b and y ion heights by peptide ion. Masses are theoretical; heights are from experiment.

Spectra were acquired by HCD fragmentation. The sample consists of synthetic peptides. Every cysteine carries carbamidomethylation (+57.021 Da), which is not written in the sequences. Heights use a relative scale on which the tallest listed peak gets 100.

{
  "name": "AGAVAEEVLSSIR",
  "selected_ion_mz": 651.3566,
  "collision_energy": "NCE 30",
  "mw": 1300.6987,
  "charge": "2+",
  "peak_list": [[129.066,4,"b2"],[175.119,6,"y1"],[200.103,44,"b3"],[288.203,3,"y2"],[299.171,22,"b4"],[370.208,10,"b5"],[375.235,10,"y3"],[462.267,29,"y4"],[499.251,6,"b6"],[575.351,33,"y5"],[628.294,8,"b7"],[674.420,27,"y6"],[727.362,5,"b8"],[803.462,37,"y7"],[840.446,2,"b9"],[932.505,56,"y8"],[1003.542,100,"y9"],[1102.610,8,"y10"],[1173.647,1,"y11"]]
}

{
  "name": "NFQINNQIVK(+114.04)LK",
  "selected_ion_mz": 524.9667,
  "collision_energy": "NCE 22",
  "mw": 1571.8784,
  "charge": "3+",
  "peak_list": [[147.113,6,"y1"],[260.197,7,"y2"],[262.119,17,"b2"],[301.205,7,"y4++"],[357.747,4,"y5++"],[390.177,14,"b3"],[421.777,2,"y6++"],[478.798,4,"y7++"],[502.335,22,"y3"],[503.261,12,"b4"],[535.819,9,"y8++"],[592.362,21,"y9++"],[601.403,100,"y4"],[656.391,39,"y10++"],[714.487,37,"y5"],[729.925,8,"y11++"],[731.347,6,"b6"],[842.546,3,"y6"],[859.406,24,"b7"],[956.589,2,"y7"],[972.490,3,"b8"],[1070.632,2,"y8"]]
}

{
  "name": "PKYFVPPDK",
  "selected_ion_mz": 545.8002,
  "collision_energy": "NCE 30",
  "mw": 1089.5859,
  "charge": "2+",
  "peak_list": [[147.113,7,"y1"],[226.155,33,"b2"],[262.140,3,"y2"],[359.193,9,"y3"],[389.218,13,"b3"],[456.245,100,"y4"],[497.274,15,"y8++"],[536.287,5,"b4"],[555.314,10,"y5"],[635.355,17,"b5"],[702.382,12,"y6"],[732.408,3,"b6"],[865.445,51,"y7"],[944.488,2,"b8"],[993.540,6,"y8"]]
}

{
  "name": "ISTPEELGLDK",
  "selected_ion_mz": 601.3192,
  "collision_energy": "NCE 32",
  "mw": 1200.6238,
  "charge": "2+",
  "peak_list": [[147.113,6,"y1"],[201.123,21,"b2"],[262.140,9,"y2"],[375.224,5,"y3"],[432.245,21,"y4"],[450.737,65,"y8++"],[501.261,16,"y9++"],[545.329,17,"y5"],[674.372,22,"y6"],[803.415,24,"y7"],[900.467,100,"y8"],[1001.515,18,"y9"],[1088.547,30,"y10"]]
}

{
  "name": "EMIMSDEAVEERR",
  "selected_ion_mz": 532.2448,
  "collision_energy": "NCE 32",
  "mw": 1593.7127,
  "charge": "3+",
  "peak_list": [[175.119,12,"y1"],[261.090,11,"b2"],[331.220,8,"y2"],[374.174,1,"b3"],[380.209,8,"y6++"],[444.730,25,"y7++"],[460.263,4,"y3"],[502.244,12,"y8++"],[545.760,70,"y9++"],[589.305,2,"y4"],[611.280,100,"y10++"],[667.822,44,"y11++"],[688.374,2,"y5"],[733.342,3,"y12++"],[759.411,1,"y6"]]
}

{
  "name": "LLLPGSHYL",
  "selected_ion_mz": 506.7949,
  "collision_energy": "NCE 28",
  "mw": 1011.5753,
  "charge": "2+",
  "peak_list": [[132.102,6,"y1"],[227.175,72,"b2"],[295.165,3,"y2"],[337.169,24,"y6++"],[340.259,6,"b3"],[393.711,13,"y7++"],[432.224,3,"y3"],[519.256,2,"y4"],[576.278,7,"y5"],[673.330,100,"y6"],[786.414,32,"y7"],[881.488,2,"b8"],[899.499,4,"y8"]]
}

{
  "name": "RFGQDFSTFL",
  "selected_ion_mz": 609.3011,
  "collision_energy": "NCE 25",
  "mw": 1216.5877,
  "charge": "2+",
  "peak_list": [[132.102,22,"y1"],[279.170,57,"y2"],[376.180,8,"b6++"],[380.218,3,"y3"],[470.220,6,"b8++"],[489.257,4,"b4"],[543.754,4,"b9++"],[604.284,11,"b5"],[751.352,21,"b6"],[838.384,23,"b7"],[939.432,100,"b8"],[1086.500,35,"b9"]]
}

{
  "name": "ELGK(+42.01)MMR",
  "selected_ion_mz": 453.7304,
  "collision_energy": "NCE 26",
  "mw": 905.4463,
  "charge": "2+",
  "peak_list": [[175.119,19,"y1"],[243.134,8,"b2"],[304.156,10,"y4++"],[306.159,31,"y2"],[332.667,16,"y5++"],[389.209,9,"y6++"],[437.200,100,"y3"],[607.305,15,"y4"],[664.327,94,"y5"]]
}

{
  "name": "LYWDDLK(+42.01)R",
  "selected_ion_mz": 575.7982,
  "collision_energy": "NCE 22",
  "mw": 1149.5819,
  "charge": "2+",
  "peak_list": [[175.119,4,"y1"],[277.155,40,"b2"],[345.224,3,"y2"],[437.725,30,"y6++"],[458.309,4,"y3"],[463.234,5,"b3"],[519.256,15,"y7++"],[573.336,8,"y4"],[578.261,3,"b4"],[688.362,25,"y5"],[693.288,1,"b5"],[874.442,100,"y6"],[976.477,2,"b7"],[1037.505,7,"y7"]]
}

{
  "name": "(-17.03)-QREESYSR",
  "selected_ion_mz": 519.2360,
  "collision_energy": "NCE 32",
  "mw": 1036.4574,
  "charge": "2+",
  "peak_list": [[175.119,62,"y1"],[262.151,33,"y2"],[268.140,43,"b2"],[397.183,12,"b3"],[425.214,31,"y3"],[512.246,100,"y4"],[526.226,36,"b4"],[613.258,30,"b5"],[641.289,52,"y5"],[770.332,69,"y6"],[776.321,48,"b6"],[863.353,41,"b7"]]
}

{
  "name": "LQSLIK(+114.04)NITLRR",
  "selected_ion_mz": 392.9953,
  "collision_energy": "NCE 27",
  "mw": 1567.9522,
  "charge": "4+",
  "peak_list": [[175.119,9,"y1"],[242.150,30,"b2"],[273.180,6,"y4++"],[329.182,15,"b3"],[329.722,12,"y5++"],[331.220,2,"y2"],[376.572,14,"y8+++"],[386.743,75,"y6++"],[414.266,11,"y9+++"],[442.266,39,"b4"],[443.277,16,"y10+++"],[444.304,2,"y3"],[507.812,100,"y7++"],[545.352,4,"y4"],[555.350,3,"b5"],[564.354,92,"y8++"],[620.896,16,"y9++"],[664.412,9,"y10++"]]
}